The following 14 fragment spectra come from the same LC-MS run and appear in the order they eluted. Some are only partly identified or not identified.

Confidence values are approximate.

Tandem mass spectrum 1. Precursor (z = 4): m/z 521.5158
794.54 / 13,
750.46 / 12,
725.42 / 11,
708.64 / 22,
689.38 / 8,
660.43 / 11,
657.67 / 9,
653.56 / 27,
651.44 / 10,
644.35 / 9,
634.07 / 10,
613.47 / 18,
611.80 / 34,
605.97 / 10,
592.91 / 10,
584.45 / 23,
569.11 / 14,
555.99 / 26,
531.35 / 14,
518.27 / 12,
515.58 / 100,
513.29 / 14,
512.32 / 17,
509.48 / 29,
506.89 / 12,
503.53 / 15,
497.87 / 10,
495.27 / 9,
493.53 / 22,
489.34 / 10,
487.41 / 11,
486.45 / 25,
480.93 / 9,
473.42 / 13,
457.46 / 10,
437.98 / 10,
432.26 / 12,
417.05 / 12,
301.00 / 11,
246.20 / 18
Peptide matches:
- LH(+57.02)KADDHVGVASAGHVADAR (20%)
- (+57.02)-LHKADDHVGVASAGHVADAR (15%)
- LHKADDH(+57.02)VGVASAGHVADAR (15%)
- LHKADD(+57.02)HVGVASAGHVADAR (5%)
The peaks do not settle the modification site.
Assignments for the first candidate: 246.20 y2; 432.26 y4; 531.35 y5; 725.42 y7; 555.99 y12++; 437.98 b7++; 515.58 b9++; 644.35 b12++; 708.64 b14++; 489.34 b4-H2O

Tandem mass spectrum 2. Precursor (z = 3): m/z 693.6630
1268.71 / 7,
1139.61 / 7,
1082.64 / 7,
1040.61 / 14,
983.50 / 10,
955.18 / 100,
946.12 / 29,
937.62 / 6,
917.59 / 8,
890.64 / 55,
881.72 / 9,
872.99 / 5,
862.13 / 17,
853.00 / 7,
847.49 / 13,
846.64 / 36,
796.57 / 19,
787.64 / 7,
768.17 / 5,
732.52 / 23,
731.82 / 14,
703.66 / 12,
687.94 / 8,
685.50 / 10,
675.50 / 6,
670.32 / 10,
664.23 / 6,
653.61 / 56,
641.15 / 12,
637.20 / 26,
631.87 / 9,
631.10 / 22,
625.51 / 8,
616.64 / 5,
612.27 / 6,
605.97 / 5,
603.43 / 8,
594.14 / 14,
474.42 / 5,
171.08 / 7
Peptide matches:
- AVESTEGHEVH(+57.02)NEEVVTR (55%)
- AVESTEGH(+57.02)EVHNEEVVTR (10%)
- AVESTEGHE(+57.02)VHNEEVVTR (10%)
The peaks do not settle the modification site.
Assignments for the first candidate: 474.42 y4; 603.43 y5; 732.52 y6; 846.64 y7; 1040.61 y8; 1139.61 y9; 1268.71 y10; 703.66 y11++; 731.82 y12++; 796.57 y13++; 890.64 y15++; 594.14 y15+++; 955.18 y16++; 637.20 y16+++; 670.32 y17+++; 171.08 b2; 853.00 b15++; 787.64 y13-H2O++; 881.72 y15-H2O++; 946.12 y16-H2O++; 687.94 precursor-H2O+++; 847.49 y7 isotope

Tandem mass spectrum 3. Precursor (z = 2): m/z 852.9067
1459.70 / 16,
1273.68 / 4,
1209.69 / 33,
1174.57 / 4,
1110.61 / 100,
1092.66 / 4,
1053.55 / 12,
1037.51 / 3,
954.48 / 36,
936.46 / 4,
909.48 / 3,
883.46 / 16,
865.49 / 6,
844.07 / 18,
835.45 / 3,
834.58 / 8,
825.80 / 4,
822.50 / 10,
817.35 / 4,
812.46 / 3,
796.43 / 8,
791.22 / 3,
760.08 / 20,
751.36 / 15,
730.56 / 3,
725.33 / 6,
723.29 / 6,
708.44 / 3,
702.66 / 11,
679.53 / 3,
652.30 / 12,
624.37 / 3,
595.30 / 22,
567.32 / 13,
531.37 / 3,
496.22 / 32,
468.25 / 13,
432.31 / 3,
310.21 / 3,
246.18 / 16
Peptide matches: not identified

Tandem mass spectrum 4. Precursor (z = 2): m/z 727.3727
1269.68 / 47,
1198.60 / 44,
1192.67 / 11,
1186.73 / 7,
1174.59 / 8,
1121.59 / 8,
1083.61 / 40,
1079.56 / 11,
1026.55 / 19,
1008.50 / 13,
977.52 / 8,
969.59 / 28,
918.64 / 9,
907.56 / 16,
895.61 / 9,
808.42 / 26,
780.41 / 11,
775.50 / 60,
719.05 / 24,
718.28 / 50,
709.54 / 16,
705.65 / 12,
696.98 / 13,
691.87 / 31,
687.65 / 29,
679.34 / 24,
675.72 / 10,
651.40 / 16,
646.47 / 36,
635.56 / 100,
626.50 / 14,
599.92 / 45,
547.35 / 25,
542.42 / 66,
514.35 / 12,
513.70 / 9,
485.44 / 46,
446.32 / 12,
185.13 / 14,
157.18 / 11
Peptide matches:
- ALADGGH(+57.02)EVTALSR (75%)
Assignments: 446.32 y4; 547.35 y5; 646.47 y6; 775.50 y7; 969.59 y8; 485.44 y8++; 1026.55 y9; 1083.61 y10; 542.42 y10++; 1198.60 y11; 599.92 y11++; 1269.68 y12; 635.56 y12++; 691.87 y13++; 185.13 b2; 679.34 b7; 808.42 b8; 907.56 b9; 1008.50 b10; 1079.56 b11; 1192.67 b12; 626.50 y12-H2O++; 1174.59 b12-H2O; 651.40 a7; 780.41 a8; 157.18 a2 or y1-H2O; 718.28 precursor-H2O++

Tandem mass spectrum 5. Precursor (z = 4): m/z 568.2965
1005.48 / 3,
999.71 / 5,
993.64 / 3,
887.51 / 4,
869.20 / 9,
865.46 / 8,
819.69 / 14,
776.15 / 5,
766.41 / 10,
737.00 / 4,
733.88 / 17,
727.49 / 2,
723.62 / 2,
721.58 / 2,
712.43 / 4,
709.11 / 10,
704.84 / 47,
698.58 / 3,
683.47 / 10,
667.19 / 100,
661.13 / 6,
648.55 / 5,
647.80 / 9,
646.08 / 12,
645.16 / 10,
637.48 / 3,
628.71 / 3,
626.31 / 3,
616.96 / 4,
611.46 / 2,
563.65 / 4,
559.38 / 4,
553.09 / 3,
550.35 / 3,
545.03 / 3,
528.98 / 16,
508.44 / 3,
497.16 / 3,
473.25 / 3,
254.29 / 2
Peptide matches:
- ASLGGM(+15.99)VSSKDVQKVEEVHPR as its M+1 isotope (99%)
Formula: C95H161N29O33S
Share of listed intensity explained: 35%
Assignments: 508.44 y4; 637.48 y5; 766.41 y6; 865.46 y7; 993.64 y8; 776.15 y13++; 819.69 y14++; 869.20 y15++; 647.80 y17+++; 704.84 y19+++; 733.88 y20+++

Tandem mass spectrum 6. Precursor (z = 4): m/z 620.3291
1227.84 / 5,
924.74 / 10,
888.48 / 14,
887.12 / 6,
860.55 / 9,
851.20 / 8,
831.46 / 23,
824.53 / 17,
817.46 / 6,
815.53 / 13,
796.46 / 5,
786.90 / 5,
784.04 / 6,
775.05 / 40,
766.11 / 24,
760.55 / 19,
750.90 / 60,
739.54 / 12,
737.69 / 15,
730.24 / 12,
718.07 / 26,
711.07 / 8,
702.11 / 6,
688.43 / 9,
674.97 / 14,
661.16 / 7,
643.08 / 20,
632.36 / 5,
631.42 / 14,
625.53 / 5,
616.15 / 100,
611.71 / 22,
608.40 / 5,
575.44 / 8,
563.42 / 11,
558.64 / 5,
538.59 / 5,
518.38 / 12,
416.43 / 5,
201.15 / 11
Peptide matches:
- (+57.02)-EVVEERLHTTPEAVAELNTRK (25%)
- EVVEE(+57.02)RLHTTPEAVAELNTRK (10%)
- EVVE(+57.02)ERLHTTPEAVAELNTRK (10%)
- E(+57.02)VVEERLHTTPEAVAELNTRK (10%)
The peaks do not settle the modification site.
Assignments for the first candidate: 518.38 y4; 631.42 y5; 760.55 y6; 831.46 y7; 416.43 y7++; 1227.84 y11; 784.04 y14++; 643.08 b5; 674.97 b11++; 739.54 b12++; 775.05 b13++; 824.53 b14++; 924.74 b16++; 766.11 b13-H2O++; 815.53 b14-H2O++; 851.20 b15-H2O++; 616.15 precursor-H2O++++; 632.36 y5 isotope

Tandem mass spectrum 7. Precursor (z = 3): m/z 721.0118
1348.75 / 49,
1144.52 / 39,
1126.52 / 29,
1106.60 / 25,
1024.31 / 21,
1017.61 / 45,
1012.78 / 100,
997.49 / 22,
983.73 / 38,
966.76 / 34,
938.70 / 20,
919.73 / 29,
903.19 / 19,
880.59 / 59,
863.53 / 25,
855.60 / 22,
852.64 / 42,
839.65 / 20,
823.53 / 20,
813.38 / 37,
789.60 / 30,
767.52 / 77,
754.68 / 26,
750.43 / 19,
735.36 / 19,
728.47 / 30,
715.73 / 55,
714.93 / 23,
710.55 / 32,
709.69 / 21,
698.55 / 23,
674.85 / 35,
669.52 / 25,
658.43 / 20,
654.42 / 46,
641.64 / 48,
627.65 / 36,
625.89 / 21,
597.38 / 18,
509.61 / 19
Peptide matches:
- HGEESLC(+57.02)PSFHIIGEH(+57.02)VR (50%)
- HGEESLC(+57.02)PSFHIIGE(+57.02)HVR (20%)
The peaks do not settle the modification site.
Assignments for the first candidate: 597.38 y4; 654.42 y5; 767.52 y6; 880.59 y7; 1017.61 y8; 509.61 y8++; 1348.75 y11; 674.85 y11++; 919.73 y15++; 1012.78 y17++; 813.38 b7; 997.49 b9; 1144.52 b10; 641.64 b11++; 754.68 b13++; 750.43 y6-NH3; 863.53 y7-NH3; 1126.52 b10-H2O

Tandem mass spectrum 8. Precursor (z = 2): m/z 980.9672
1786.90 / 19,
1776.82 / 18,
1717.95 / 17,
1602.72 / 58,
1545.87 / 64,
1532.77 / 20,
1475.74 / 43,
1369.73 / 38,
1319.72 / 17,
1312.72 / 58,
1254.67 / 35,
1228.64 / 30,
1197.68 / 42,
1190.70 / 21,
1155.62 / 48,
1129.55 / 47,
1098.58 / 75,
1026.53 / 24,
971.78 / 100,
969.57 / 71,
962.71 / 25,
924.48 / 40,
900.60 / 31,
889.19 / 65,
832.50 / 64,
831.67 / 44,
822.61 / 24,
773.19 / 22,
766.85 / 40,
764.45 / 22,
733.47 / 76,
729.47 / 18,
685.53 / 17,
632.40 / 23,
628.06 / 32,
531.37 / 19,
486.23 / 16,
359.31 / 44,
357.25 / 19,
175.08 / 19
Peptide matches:
- LAD(+57.02)EYDVEHVTTGDALR (45%)
- LADEYD(+57.02)VEHVTTGDALR (10%)
- LADE(+57.02)YDVEHVTTGDALR (10%)
- LADEYDVEH(+57.02)VTTGDALR (5%)
The peaks do not settle the modification site.
Assignments for the first candidate: 175.08 y1; 359.31 y3; 531.37 y5; 632.40 y6; 733.47 y7; 832.50 y8; 969.57 y9; 1098.58 y10; 1197.68 y11; 1312.72 y12; 1475.74 y13; 1776.82 y15; 889.19 y15++; 924.48 y16++; 357.25 b3; 486.23 b4; 764.45 b6; 1129.55 b9; 1228.64 b10; 1602.72 b14; 1786.90 b16; 729.47 y13-H2O++; 971.78 precursor-H2O++

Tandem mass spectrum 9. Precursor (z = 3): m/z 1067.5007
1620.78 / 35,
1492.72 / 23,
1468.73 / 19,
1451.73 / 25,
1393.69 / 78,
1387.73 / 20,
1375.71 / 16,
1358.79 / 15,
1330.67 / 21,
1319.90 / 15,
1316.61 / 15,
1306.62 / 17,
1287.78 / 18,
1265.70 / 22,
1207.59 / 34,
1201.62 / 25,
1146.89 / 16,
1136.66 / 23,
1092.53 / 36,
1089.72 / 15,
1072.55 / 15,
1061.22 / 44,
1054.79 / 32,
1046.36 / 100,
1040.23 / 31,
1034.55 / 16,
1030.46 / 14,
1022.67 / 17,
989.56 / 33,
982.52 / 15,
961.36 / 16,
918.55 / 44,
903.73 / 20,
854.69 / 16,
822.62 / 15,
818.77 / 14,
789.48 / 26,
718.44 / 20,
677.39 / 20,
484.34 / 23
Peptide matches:
- RIVDAYAEAM(+15.99)EEGKGAVSVDGQMVDEATNK as its M+1 isotope (99%)
Formula: C132H215N37O51S2
Share of listed intensity explained: 60%
Assignments: 677.39 y6; 1092.53 y10; 1207.59 y11; 1306.62 y12; 1393.69 y13; 1492.72 y14; 1620.78 y16; 903.73 y18++; 1358.79 y26++; 484.34 b4; 718.44 b6; 789.48 b7; 918.55 b8; 989.56 b9; 1136.66 b10; 1265.70 b11; 1451.73 b13; 818.77 b15++; 854.69 b16++; 1054.79 b20++; 1319.90 b25++; 1061.22 precursor-H2O+++

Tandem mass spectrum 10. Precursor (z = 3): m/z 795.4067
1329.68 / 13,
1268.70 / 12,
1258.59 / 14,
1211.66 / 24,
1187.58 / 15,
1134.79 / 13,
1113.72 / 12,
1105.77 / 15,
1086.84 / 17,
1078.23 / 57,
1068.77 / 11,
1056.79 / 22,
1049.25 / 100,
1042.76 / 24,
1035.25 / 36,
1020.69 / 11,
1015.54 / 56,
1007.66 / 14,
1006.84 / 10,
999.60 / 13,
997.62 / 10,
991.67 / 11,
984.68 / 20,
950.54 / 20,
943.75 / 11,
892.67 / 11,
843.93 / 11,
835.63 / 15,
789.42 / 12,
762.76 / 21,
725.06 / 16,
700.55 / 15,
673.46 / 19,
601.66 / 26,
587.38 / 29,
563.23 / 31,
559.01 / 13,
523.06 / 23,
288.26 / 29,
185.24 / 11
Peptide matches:
- VLAALDDERIDED(+57.02)RAVEEIR (10%)
- VLAALDDERIDEDRAVE(+57.02)EIR (10%)
- VLAALDDERIDE(+57.02)DRAVEEIR (5%)
The peaks do not settle the modification site.
Assignments for the first candidate: 288.26 y2; 523.06 y8++; 587.38 y9++; 843.93 y13++; 563.23 y13+++; 601.66 y14+++; 1015.54 y16++; 1086.84 y18++; 725.06 y18+++; 762.76 y19+++; 1211.66 b11; 984.68 b17++; 1049.25 b18++; 1105.77 b19++; 892.67 y14-H2O++; 185.24 a2; 789.42 precursor-H2O+++

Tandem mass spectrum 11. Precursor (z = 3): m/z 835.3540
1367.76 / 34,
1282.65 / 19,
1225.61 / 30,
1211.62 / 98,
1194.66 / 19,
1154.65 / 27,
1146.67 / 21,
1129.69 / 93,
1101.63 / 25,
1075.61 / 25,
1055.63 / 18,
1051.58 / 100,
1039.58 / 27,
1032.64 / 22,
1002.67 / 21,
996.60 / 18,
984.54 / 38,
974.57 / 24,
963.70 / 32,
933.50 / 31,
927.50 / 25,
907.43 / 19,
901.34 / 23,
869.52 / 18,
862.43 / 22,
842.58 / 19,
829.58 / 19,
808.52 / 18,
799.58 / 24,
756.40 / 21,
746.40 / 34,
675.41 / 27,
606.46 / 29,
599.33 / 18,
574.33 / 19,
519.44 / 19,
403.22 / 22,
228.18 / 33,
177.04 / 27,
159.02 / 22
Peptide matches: unknown

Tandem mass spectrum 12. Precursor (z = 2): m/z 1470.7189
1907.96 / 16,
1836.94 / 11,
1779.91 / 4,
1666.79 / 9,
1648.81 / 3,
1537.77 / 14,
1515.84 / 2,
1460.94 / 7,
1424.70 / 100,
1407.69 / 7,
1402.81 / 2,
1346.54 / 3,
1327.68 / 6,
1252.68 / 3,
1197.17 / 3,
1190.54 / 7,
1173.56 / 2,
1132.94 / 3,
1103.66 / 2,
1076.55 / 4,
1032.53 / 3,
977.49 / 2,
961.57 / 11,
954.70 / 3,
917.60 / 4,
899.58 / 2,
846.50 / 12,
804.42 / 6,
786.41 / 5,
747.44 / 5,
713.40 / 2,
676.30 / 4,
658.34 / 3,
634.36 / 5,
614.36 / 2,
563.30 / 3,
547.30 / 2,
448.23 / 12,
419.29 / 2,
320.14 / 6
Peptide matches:
- TFAVQEGAIDAGLEIPHNDDVLADWSR as its M+1 isotope (99%)
Formula: C129H195N35O44
Share of listed intensity explained: 93%
Assignments: 448.23 y3; 563.30 y4; 634.36 y5; 747.44 y6; 846.50 y7; 961.57 y8; 1076.55 y9; 1190.54 y10; 1327.68 y11; 1424.70 y12; 1537.77 y13; 1666.79 y14; 1779.91 y15; 1836.94 y16; 1907.96 y17; 954.70 y17++; 1197.17 y22++; 320.14 b3; 419.29 b4; 547.30 b5; 676.30 b6; 804.42 b8; 917.60 b9; 1032.53 b10; 1103.66 b11; 1402.81 b14; 1515.84 b15; 1173.56 y10-NH3; 1407.69 y12-NH3; 1648.81 y14-H2O; 658.34 b6-H2O; 786.41 b8-H2O; 899.58 b9-H2O

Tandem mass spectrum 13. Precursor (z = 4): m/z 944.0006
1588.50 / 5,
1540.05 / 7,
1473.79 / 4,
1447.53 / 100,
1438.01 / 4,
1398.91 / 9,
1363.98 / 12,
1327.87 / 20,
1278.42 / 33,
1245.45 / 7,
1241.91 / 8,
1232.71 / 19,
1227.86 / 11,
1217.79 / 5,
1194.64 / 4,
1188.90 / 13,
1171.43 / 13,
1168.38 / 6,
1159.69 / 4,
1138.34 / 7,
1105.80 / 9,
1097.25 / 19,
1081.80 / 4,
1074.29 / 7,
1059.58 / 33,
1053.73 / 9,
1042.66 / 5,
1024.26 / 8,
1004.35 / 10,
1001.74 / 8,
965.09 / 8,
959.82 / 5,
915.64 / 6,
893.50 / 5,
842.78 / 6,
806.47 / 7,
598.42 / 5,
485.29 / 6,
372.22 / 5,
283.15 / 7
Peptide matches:
- TAAQILPGQPAAVTLMSDAVRD(+57.02)SPLAVQFVEQHVR (15%)
- TAAQILPGQPAAVTLMSDAVRDSPLAVQFVEQH(+57.02)VR (10%)
The peaks do not settle the modification site.
Assignments for the first candidate: 1042.66 y8; 1004.35 y17++; 1105.80 y19++; 1171.43 y20++; 1227.86 y21++; 1278.42 y22++; 1327.87 y23++; 1398.91 y25++; 1447.53 y26++; 1540.05 y28++; 1588.50 y29++; 1059.58 y29+++; 372.22 b4; 485.29 b5; 598.42 b6; 1194.64 y10-H2O; 1097.25 y30+++ or y19-NH3++

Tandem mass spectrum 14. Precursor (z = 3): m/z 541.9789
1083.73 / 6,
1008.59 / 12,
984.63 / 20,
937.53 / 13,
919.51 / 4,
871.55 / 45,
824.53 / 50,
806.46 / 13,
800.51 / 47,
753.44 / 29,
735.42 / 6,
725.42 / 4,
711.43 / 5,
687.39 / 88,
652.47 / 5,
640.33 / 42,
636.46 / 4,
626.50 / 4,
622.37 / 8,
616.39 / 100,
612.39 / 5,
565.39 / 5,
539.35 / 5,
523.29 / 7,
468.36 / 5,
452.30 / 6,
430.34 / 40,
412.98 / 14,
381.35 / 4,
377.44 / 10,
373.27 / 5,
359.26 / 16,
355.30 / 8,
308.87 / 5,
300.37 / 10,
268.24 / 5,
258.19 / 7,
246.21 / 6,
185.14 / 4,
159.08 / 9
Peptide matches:
- N(+0.98)GLSPAVLALAWALAR (98%)
Formula: C75H122N20O20
Share of listed intensity explained: 91%
Assignments: 246.21 y2; 359.26 y3; 430.34 y4; 616.39 y5; 308.87 y5++; 687.39 y6; 800.51 y7; 871.55 y8; 984.63 y9; 1083.73 y10; 626.50 y12++; 373.27 b4; 640.33 b7; 753.44 b8; 377.44 b8++; 824.53 b9; 412.98 b9++; 937.53 b10; 1008.59 b11; 268.24 b3-H2O; 452.30 b5-H2O; 523.29 b6-H2O; 622.37 b7-H2O; 735.42 b8-H2O; 806.46 b9-H2O; 919.51 b10-H2O; 258.19 a3; 612.39 a7; 159.08 W immonium

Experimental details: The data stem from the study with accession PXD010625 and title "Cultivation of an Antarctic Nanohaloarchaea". Cell pellet bead-beaten in RIPA buffer; proteins separated on 3-8% Tris-acetate gel, silver-stained, sliced by size range, reduced, alkylated, trypsin-digested in gel; nanoLC-MS/MS on Orbitrap Fusion Lumos. Sample conditions: run type: fraction series; organism: Candidatus Nanohaloarchaeum antarcticus with Halorubrum lacusprofundi (enrichment co-culture); material: cells (whole cell protein extract); extract: SDS-PAGE gel slice, in-gel trypsin digest; fraction: gel slice below 52 kDa. Proteolytic enzyme: trypsin. Instrument of acquisition: Orbitrap Fusion Lumos. Fragment tolerance: 0.5 m/z.